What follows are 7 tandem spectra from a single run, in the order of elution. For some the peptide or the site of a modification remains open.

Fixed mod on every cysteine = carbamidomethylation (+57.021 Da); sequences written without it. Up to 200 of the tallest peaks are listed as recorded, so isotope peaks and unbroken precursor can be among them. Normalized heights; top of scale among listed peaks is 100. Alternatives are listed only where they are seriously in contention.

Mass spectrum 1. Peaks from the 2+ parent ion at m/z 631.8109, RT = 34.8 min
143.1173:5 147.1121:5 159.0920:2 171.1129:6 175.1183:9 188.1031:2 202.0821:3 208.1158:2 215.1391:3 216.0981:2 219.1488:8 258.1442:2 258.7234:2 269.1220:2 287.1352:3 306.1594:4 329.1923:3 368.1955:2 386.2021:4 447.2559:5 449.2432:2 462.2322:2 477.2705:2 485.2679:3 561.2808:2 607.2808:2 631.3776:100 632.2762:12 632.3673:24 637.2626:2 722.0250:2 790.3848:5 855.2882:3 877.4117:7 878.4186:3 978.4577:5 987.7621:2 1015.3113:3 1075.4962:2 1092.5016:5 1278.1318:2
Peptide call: unknown

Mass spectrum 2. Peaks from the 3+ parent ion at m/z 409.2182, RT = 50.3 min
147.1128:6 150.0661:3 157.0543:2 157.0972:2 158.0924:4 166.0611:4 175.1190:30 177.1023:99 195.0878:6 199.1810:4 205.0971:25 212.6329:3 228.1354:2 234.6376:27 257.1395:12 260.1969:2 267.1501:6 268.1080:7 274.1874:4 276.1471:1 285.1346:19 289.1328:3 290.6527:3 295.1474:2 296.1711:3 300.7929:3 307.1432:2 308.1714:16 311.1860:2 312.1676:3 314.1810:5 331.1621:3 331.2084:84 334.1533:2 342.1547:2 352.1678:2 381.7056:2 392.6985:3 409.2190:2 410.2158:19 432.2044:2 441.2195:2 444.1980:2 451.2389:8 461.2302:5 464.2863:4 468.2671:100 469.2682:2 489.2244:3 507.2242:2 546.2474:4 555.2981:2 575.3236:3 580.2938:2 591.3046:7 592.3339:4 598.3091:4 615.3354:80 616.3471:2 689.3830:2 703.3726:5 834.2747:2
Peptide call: no confident match
Part of the spectrum fits: GFFHGVR (2+), giving y1 175.1190, b2 205.0971, y2 274.1874, y3 331.2084, b3 352.1678, y4 468.2671, b4 489.2244, b5 546.2474, y5 615.3354

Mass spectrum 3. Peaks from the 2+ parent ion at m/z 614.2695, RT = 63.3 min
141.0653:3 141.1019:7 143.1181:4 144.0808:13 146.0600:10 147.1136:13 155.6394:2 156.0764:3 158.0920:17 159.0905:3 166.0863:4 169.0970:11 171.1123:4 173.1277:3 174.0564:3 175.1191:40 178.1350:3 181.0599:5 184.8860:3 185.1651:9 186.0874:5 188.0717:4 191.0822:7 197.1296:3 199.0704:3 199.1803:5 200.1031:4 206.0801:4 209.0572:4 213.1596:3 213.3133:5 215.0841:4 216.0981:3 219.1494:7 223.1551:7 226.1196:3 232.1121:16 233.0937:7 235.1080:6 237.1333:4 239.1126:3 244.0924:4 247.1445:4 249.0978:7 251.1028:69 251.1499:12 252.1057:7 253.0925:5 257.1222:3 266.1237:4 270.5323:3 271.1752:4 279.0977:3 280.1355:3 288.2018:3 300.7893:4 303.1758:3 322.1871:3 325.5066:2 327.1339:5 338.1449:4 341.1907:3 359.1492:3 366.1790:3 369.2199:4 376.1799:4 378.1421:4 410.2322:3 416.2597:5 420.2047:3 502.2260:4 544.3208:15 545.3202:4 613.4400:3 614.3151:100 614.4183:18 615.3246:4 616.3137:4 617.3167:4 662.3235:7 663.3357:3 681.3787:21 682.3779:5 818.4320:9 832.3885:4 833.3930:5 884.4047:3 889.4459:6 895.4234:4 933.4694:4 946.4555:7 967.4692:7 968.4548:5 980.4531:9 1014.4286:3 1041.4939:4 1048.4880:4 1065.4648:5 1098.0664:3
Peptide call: CSFDTEEALR
Est. probability: 0.65
Next best: something else (prob. 0.35)
Annotated peaks:
- y1, 175.1191
- y1-NH3, 158.0920
- y8, 980.4531
- y7, 833.3930
- y5, 617.3167
- y2-NH3, 271.1752
- y2, 288.2018

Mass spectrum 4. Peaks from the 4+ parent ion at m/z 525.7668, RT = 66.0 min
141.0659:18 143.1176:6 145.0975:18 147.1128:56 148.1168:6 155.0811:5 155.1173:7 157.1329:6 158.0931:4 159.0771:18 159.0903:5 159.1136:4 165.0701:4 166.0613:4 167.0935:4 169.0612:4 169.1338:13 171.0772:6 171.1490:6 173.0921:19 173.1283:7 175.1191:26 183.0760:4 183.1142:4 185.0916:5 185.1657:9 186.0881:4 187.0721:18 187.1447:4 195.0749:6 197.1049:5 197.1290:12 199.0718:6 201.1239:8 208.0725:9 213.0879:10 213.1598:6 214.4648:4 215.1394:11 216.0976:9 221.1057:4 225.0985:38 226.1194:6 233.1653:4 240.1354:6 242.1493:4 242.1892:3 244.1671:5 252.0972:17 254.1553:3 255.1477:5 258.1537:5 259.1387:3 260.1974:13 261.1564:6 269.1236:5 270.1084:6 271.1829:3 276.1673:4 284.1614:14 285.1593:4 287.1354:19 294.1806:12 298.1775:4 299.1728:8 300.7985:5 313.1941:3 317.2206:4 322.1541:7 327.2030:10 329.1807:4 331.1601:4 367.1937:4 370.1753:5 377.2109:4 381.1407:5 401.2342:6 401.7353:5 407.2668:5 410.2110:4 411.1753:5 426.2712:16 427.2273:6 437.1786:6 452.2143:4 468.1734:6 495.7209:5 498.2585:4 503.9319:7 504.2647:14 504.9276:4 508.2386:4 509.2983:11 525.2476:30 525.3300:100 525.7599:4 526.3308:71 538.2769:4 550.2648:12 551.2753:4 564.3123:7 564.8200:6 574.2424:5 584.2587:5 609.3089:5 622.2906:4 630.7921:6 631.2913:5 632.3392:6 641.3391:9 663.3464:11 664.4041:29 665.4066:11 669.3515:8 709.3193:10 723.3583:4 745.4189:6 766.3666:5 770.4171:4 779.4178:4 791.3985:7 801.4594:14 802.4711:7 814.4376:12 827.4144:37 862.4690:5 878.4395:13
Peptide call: none found

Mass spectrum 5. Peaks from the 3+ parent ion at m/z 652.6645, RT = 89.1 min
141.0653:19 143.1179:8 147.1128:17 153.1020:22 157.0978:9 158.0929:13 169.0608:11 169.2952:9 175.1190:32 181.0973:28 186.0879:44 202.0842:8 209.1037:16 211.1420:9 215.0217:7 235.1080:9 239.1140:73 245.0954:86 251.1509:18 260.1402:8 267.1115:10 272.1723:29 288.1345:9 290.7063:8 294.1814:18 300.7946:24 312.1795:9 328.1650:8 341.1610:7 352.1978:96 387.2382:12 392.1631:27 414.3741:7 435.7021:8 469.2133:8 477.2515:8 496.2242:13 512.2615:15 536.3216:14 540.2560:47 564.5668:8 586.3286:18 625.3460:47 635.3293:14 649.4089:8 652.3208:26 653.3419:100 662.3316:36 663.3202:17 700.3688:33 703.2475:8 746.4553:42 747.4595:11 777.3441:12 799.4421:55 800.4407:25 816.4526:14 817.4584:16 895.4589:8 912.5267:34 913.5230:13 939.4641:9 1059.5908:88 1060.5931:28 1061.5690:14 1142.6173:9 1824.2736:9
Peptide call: ANIGDAHAM(ox)GQQPITFLR
Est. probability: 0.90
Annotated peaks:
- y9, 1059.5908
- b2, 186.0879
- y6, 746.4553
- y1, 175.1190
- y9 M+1, 1060.5931
- y4, 536.3216
- a2, 158.0929
- y6 M+1, 747.4595
- b2-NH3, 169.0608
- y5, 649.4089
Looks chimeric with: PM(ox)FIVNTNVPR (2+), giving b2 245.0954, y2 272.1723, b3 392.1631, y5 586.3286, y7 799.4421, y8 912.5267

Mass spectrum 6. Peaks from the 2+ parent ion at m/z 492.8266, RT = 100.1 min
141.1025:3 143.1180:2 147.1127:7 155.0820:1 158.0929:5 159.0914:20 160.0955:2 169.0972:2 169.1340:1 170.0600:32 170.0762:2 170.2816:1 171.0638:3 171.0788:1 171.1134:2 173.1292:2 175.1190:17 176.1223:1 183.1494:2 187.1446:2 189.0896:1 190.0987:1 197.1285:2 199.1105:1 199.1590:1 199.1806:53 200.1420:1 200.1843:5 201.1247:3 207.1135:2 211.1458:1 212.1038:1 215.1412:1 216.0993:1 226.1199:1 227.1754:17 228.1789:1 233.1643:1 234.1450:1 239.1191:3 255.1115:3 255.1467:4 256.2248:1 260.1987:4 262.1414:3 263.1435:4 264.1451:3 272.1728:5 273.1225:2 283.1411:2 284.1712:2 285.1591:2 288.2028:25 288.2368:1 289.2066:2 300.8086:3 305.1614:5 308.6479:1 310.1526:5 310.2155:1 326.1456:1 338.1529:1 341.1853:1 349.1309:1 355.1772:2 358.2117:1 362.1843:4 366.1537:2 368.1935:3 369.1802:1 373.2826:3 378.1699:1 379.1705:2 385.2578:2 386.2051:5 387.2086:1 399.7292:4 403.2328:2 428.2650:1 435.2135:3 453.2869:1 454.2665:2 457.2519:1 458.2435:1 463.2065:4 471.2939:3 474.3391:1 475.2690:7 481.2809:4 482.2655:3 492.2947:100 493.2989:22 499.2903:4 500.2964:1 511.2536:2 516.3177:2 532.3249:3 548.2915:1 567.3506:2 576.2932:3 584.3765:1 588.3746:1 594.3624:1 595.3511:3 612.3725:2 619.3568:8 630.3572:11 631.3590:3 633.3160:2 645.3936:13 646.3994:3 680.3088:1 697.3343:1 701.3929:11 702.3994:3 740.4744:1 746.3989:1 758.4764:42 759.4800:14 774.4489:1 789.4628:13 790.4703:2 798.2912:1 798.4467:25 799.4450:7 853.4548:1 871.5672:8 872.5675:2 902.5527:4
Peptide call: IILGNTLLK
Est. probability: 0.90
Annotated peaks:
- a2, 199.1806
- y7, 758.4764
- b2, 227.1754
- y7 M+1, 759.4800
- y6, 645.3936
- y8, 871.5672
- y1, 147.1127
- internal LGNT, 386.2051
- a2 M+1, 200.1843
- y2, 260.1987
- y6 M+1, 646.3994
- y3, 373.2826
- b6-NH3, 595.3511
- y8 M+1, 872.5675
- b6, 612.3725
- b2 M+1, 228.1789
- b6-H2O, 594.3624
- y5, 588.3746
- a6, 584.3765
- y7-H2O, 740.4744
- internal LGNT M+1, 387.2086
Looks chimeric with: LPNNHIGISFIPR (3+), giving y1 175.1190, b2 211.1458, y2 272.1728, y3 385.2578, y4 532.3249, b5 576.2932, y5 619.3568, b7 746.3989, y7 789.4628, y8 902.5527

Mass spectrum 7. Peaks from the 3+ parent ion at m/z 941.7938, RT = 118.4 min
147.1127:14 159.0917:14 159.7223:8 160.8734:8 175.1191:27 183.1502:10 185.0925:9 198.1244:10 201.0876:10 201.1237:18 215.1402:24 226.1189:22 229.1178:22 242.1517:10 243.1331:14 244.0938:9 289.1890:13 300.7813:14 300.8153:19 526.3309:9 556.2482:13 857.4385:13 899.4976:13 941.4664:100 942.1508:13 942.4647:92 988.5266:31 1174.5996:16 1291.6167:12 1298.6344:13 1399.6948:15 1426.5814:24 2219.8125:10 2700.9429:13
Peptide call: unassigned

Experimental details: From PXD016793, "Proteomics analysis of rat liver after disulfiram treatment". The sample analysed here came from Rattus norvegicus. Digestion enzyme: trypsin. The peptide ions were fragmented by HCD; the mass spectrometer was Q Exactive.